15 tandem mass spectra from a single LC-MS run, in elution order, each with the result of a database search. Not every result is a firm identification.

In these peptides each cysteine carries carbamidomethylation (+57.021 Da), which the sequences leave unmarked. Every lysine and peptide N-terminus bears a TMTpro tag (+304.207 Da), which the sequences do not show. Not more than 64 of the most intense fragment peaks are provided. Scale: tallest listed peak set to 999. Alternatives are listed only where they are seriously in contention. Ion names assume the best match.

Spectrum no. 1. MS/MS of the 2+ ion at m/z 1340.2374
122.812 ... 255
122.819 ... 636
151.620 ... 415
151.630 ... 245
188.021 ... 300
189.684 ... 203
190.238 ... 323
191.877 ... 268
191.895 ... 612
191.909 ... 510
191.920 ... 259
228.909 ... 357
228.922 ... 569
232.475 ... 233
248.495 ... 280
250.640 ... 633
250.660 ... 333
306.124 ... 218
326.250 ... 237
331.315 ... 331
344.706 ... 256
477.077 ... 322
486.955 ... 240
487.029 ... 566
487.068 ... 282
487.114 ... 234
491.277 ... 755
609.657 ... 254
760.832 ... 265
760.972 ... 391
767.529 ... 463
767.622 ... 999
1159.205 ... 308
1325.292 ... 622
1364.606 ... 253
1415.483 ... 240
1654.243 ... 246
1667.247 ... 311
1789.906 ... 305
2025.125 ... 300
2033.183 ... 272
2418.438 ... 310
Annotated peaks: no ion series assigned
Sequences that fit: none found
Neutral mass: 2678.460 Da

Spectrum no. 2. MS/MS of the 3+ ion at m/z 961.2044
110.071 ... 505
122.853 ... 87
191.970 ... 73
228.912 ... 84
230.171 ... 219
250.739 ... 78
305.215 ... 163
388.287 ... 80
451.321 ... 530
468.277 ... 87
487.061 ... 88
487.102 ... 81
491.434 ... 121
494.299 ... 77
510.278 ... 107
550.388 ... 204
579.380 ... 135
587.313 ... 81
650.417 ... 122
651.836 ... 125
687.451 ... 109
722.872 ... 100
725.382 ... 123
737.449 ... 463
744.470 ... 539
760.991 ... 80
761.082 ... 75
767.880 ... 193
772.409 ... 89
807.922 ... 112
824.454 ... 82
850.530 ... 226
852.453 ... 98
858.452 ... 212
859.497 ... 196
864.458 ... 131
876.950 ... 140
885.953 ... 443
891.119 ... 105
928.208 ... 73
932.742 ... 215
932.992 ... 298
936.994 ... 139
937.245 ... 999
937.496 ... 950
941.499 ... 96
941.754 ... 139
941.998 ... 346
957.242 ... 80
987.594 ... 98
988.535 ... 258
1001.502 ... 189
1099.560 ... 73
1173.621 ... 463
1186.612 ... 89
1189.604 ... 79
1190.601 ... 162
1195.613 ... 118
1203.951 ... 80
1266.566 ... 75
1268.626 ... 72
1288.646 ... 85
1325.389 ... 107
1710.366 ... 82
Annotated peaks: no ion series assigned
Sequences that fit: not identified
Neutral mass: 2880.591 Da

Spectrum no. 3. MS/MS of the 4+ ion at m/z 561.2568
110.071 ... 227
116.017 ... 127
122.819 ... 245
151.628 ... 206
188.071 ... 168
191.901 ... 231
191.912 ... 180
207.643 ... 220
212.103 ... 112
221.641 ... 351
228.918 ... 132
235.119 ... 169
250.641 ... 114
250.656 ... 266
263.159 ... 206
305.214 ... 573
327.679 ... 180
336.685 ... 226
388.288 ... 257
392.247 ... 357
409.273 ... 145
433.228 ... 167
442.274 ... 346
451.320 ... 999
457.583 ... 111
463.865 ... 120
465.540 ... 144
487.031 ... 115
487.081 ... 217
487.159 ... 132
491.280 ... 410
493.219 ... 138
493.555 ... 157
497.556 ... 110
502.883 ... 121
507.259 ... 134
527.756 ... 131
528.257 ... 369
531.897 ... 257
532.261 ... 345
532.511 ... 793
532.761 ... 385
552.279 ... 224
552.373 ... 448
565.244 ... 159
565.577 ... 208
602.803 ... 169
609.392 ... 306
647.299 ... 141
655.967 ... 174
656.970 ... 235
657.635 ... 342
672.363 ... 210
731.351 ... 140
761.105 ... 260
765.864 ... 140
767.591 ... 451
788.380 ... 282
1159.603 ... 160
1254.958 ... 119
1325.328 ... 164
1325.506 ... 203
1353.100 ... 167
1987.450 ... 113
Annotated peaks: no ion series assigned
Sequences that fit: no reliable match
Neutral mass: 2240.998 Da

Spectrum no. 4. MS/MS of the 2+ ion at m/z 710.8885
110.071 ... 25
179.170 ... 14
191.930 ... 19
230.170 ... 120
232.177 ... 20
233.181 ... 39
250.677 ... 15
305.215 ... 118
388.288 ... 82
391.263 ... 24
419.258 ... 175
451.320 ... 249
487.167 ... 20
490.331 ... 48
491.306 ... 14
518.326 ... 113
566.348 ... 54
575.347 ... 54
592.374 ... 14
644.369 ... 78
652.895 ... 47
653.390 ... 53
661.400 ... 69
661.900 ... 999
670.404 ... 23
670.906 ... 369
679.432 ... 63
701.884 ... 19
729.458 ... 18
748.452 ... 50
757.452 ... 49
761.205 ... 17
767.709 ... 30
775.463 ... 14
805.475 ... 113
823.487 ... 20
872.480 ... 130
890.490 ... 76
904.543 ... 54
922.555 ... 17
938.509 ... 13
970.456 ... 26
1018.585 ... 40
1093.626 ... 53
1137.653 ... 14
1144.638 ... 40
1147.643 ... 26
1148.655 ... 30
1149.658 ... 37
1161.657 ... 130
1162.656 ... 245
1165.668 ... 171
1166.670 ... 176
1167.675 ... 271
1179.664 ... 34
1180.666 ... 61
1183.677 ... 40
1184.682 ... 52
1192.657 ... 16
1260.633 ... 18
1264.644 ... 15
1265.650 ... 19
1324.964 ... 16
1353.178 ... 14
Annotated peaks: 451.320: y1+, 566.348: y2+, 679.432: y3+, 419.258: b1+, 518.326: b2+, 575.347: b3+, 970.456: b6+, 748.452: y4-H3PO4+, 805.475: y5-H3PO4+, 904.543: y6-H3PO4+, 644.369: b4-H3PO4+, 757.452: b5-H3PO4+, 872.480: b6-H3PO4+, 391.263: a1+, 490.331: a2+, 661.900: p-H3PO4++, 701.884: p-H2O++, 305.215: tag ion
Sequences that fit:
1. NVGS(ph)LDK	probable
Modified residues: phosphorylation on S4 | Share of listed intensity explained: 48% | Backbone bonds with an ion: 6 of 6 | Neutral mass: 1419.762 Da

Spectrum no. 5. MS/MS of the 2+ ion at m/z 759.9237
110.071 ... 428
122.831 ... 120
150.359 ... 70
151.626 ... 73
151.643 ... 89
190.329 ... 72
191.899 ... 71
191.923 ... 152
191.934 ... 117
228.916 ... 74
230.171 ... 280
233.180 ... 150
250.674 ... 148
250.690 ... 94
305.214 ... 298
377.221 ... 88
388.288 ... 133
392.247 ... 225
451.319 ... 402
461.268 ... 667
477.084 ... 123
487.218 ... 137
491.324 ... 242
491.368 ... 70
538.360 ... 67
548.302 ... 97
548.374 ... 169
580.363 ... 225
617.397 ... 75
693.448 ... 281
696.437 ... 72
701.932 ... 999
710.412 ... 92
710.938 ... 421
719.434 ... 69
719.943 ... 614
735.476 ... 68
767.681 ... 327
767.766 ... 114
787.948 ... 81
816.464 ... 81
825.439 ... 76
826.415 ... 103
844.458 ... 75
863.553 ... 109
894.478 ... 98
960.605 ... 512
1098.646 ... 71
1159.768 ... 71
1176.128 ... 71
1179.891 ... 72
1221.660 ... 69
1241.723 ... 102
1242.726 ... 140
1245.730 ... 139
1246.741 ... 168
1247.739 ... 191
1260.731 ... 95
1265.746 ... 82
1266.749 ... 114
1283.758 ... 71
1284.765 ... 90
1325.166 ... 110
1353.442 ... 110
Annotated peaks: 451.319: y1+, 580.363: y2+, 693.448: y3+, 863.553: y5+, 960.605: y6+, 392.247: b1+, 461.268: b2-H3PO4+, 710.938: p-H3PO4++, 305.214: tag ion
Sequences that fit:
1. SS(ph)PGILEK	probable
Modified residues: phosphorylation on S2 | Share of listed intensity explained: 29% | Backbone bonds with an ion: 6 of 7 | Neutral mass: 1517.833 Da

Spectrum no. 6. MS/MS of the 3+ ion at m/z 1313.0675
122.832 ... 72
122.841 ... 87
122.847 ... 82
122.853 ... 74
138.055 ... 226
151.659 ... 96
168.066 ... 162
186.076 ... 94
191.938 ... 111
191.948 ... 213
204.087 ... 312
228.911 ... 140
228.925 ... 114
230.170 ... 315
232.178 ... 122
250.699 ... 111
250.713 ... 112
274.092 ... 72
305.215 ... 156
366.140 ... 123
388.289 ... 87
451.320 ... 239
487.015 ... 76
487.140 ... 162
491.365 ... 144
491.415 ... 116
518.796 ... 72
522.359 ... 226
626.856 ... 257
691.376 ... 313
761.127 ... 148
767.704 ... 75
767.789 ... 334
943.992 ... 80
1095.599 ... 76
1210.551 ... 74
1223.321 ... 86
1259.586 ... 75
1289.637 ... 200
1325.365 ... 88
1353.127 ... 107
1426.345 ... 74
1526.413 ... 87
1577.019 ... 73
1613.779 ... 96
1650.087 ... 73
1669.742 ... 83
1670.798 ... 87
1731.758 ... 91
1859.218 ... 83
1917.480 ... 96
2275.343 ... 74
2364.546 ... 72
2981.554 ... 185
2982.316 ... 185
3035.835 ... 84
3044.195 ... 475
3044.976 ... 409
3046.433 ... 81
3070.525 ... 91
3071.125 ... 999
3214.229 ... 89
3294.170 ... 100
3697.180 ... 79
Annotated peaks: no ion series assigned
Sequences that fit: unassigned
Neutral mass: 3936.181 Da

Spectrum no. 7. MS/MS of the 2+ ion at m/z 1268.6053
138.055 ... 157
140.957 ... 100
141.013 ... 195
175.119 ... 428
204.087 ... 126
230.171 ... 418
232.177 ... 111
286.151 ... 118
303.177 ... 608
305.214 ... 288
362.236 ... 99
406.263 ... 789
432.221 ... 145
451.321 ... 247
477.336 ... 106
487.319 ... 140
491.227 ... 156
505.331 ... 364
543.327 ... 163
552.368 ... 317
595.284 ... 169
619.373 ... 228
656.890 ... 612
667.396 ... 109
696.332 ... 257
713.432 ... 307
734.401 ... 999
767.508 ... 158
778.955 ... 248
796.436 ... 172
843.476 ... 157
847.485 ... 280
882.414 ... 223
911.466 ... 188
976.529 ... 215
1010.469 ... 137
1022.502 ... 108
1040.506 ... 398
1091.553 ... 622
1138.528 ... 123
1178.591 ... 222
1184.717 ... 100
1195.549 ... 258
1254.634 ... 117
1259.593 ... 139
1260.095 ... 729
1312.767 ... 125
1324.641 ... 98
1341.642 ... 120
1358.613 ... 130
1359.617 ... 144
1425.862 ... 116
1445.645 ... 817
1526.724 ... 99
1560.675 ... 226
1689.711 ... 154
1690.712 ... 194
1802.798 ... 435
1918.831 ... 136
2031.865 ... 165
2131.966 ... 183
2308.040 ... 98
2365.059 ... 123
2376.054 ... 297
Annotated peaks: 175.119: y1+, 303.177: y2+, 432.221: y3+, 595.284: y4+, 696.332: y5+, 882.414: y6+, 1010.469: y7+, 1138.528: y8+, 1195.549: y9+, 1358.613: y10+, 1445.645: y11+, 1560.675: y12+, 1689.711: y13+, 1802.798: y14+, 2031.865: y16+, 406.263: b1+, 505.331: b2+, 619.373: b3+, 734.401: b4+, 847.485: b5+, 976.529: b6+, 1091.553: b7+, 1178.591: b8+, 1341.642: b9+, 1526.724: b11+, 286.151: y2-NH3+, 487.319: b2-H2O+, 477.336: a2+, 1259.593: p-H2O++, 1260.095: p-NH3++, 305.214: tag ion, 1359.617: y10+ 13C, 1690.712: y13+ 13C
Sequences that fit:
1. TVNDLEDSYGQQWTYEQR	confident
Modified residues: only the fixed ones | Share of listed intensity explained: 63% | Backbone bonds with an ion: 17 of 17 | Neutral mass: 2535.196 Da

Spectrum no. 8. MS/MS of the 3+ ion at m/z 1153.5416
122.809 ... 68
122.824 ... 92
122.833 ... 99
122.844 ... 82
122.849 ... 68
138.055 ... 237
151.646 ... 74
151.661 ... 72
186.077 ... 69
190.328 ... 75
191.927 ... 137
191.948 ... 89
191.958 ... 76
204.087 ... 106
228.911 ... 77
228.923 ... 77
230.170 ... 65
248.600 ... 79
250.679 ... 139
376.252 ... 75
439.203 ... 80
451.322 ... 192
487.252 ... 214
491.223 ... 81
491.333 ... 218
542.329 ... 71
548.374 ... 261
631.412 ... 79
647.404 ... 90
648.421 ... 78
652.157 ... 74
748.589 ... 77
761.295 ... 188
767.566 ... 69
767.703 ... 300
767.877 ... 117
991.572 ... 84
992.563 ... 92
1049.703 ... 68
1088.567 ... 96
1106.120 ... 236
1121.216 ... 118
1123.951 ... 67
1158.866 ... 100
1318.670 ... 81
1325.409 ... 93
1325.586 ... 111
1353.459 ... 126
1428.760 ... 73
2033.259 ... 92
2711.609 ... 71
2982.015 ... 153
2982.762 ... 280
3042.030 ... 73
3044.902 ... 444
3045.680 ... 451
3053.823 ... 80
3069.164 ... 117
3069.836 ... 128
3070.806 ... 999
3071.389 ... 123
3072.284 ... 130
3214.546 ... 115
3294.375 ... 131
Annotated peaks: no ion series assigned
Sequences that fit: unidentified
Neutral mass: 3457.603 Da

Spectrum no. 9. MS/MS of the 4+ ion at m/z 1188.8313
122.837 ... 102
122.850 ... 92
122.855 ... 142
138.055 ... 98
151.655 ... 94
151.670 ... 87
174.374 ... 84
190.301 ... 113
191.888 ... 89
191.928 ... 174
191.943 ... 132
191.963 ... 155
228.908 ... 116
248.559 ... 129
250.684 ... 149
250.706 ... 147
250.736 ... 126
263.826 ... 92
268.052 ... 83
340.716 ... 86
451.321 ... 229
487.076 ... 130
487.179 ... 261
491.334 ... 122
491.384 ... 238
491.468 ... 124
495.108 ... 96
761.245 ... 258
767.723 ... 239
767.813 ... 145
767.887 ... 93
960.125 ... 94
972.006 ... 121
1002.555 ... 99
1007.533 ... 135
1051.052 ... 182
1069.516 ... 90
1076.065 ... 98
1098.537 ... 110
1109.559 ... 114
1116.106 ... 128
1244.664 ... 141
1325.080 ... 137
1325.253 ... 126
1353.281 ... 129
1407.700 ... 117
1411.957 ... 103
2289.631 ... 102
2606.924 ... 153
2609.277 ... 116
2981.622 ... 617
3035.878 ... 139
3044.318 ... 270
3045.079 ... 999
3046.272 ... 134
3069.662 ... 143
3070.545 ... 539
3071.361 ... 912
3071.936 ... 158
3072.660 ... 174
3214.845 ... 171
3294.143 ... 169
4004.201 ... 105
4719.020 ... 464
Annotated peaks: no ion series assigned
Sequences that fit: no peptide assigned
Neutral mass: 4751.296 Da

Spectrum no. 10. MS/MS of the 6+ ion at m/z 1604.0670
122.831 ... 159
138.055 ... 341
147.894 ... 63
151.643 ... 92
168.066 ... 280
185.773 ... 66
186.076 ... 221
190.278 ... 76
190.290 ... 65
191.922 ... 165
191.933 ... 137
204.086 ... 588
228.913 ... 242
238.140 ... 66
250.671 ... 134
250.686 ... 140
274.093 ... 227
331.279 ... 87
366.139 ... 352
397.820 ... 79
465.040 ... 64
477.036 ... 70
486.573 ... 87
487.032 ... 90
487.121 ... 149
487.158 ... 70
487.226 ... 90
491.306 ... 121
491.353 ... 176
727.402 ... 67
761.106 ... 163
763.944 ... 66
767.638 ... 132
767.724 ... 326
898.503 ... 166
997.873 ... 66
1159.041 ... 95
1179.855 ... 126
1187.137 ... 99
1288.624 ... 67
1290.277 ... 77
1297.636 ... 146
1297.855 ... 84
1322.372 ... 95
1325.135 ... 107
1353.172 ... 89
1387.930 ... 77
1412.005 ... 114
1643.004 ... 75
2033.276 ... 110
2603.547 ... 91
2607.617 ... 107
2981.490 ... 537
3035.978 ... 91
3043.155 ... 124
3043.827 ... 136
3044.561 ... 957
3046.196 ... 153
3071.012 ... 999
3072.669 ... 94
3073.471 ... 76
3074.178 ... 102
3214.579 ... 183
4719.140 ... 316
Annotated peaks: no ion series assigned
Sequences that fit: no peptide assigned
Neutral mass: 9618.358 Da

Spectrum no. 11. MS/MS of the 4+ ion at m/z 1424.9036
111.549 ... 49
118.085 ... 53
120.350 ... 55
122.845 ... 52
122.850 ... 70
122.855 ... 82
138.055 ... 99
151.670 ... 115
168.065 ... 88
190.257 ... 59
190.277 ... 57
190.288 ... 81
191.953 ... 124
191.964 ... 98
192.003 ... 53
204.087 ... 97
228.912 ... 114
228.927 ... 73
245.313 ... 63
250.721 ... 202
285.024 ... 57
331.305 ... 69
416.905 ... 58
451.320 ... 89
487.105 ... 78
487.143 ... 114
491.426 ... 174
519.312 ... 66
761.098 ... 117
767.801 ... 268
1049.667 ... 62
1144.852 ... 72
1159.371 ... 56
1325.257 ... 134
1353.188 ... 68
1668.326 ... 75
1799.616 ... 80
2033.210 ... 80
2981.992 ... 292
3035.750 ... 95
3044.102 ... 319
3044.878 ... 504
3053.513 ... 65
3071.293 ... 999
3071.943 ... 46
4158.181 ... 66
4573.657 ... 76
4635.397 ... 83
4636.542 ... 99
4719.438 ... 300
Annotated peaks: no ion series assigned
Sequences that fit: unidentified
Neutral mass: 5695.585 Da

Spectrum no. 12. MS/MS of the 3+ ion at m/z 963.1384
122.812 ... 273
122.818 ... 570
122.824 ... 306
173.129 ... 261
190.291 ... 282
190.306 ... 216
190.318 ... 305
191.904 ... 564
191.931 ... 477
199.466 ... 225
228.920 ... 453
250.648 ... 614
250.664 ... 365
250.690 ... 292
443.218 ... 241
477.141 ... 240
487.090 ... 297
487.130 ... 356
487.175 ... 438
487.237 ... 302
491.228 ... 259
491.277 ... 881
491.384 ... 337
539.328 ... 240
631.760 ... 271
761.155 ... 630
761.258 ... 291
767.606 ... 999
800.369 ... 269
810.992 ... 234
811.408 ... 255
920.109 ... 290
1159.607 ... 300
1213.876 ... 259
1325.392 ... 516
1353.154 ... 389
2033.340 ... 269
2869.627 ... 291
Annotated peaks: no ion series assigned
Sequences that fit: no confident match
Neutral mass: 2886.393 Da

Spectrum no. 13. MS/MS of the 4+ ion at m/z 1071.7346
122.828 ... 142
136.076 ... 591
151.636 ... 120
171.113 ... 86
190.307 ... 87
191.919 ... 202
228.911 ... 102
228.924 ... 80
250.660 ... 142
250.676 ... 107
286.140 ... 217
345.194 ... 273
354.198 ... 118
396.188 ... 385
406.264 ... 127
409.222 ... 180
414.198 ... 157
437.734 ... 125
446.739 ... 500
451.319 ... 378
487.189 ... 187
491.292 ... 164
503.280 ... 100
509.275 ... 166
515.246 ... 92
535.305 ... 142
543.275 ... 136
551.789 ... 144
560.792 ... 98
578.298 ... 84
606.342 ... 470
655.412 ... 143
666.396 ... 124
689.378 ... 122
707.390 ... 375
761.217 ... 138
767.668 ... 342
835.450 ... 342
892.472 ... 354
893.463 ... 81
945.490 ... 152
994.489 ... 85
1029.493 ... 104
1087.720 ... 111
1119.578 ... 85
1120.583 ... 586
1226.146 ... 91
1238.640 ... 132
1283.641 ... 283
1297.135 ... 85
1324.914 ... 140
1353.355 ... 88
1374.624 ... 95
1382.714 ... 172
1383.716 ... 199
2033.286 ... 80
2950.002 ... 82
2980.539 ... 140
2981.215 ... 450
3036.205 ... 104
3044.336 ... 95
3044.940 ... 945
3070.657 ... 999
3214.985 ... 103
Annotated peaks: no ion series assigned
Sequences that fit: unassigned
Neutral mass: 4282.909 Da

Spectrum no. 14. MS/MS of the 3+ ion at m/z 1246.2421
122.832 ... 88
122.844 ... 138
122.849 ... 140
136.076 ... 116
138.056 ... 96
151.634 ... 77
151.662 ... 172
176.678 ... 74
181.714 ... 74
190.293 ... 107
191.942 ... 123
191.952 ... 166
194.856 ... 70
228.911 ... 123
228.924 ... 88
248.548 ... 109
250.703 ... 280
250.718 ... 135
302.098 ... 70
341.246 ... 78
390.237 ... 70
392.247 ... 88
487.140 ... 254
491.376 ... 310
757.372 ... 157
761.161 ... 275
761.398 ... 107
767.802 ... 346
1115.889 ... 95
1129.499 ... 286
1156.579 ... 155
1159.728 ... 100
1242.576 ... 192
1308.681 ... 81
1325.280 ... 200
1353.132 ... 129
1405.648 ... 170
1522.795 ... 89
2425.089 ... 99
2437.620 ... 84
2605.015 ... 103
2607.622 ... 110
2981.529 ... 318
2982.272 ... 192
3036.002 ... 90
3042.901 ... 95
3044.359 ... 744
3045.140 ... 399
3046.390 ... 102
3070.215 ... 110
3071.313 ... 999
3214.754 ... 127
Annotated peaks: 1156.579: y10+, 392.247: b1+, 757.372: b4+, 1129.499: b7+, 1242.576: b8+, 1405.648: b9+, 1353.132: y24-H2O++, 136.076: Y immonium
Sequences that fit:
1. SDSYQEDIYPMTPGTEPALT(ph)PDEWLGGINR	possible
2. SDSYQEDIYPMT(ph)PGTEPALTPDEWLGGINR	unlikely
3. SDSYQEDIYPMTPGT(ph)EPALTPDEWLGGINR	unlikely
These differ only in where the modification sits.
Neutral mass: 3735.704 Da

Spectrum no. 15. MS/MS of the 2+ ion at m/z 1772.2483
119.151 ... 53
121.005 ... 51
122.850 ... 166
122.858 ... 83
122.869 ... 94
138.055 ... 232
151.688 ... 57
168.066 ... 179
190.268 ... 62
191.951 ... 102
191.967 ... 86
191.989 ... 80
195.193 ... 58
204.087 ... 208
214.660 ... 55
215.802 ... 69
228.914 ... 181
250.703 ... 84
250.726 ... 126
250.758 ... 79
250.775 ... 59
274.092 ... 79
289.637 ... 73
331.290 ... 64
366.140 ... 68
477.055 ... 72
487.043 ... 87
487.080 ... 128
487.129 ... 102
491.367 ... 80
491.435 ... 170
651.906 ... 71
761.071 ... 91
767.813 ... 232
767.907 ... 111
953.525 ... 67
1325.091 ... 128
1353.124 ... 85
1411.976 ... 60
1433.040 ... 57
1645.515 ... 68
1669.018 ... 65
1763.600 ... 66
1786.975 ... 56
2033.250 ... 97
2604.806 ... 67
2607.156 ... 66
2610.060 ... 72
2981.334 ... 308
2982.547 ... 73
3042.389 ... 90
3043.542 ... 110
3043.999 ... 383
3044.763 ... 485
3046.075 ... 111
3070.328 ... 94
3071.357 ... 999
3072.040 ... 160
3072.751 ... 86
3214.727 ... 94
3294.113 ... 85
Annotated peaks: no ion series assigned
Sequences that fit: unassigned
Neutral mass: 3542.482 Da

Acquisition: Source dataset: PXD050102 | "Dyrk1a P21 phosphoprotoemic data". Source organism: Mus musculus. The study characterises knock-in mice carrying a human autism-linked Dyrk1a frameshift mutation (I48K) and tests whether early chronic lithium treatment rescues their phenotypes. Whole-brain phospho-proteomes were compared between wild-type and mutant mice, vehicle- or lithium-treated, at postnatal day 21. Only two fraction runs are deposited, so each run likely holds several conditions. Sample details: material: whole brain; time: postnatal day 21; extract: phosphopeptide immunoaffinity enrichment. Proteins were digested with trypsin. MS2 spectra: HCD, acquired on Orbitrap Fusion.